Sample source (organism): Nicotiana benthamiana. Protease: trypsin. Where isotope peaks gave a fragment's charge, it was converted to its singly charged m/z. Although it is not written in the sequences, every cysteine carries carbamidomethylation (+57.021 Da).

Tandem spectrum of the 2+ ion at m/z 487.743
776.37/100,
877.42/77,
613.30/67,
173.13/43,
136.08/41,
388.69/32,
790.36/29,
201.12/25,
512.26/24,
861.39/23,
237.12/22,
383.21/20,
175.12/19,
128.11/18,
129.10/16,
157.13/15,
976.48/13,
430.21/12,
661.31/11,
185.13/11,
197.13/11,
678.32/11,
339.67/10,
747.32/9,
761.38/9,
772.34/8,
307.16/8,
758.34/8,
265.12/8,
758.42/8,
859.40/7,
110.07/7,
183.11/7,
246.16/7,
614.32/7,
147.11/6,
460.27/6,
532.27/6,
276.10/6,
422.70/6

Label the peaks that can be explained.
a2 (157.13), y1 (175.12), b2 (185.13), y4 (532.27), y5 (661.31), y6-18 (772.34), y6 (790.36), y7 (861.39)

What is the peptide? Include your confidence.
1. LAEEEVER (99%)

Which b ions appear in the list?
b2.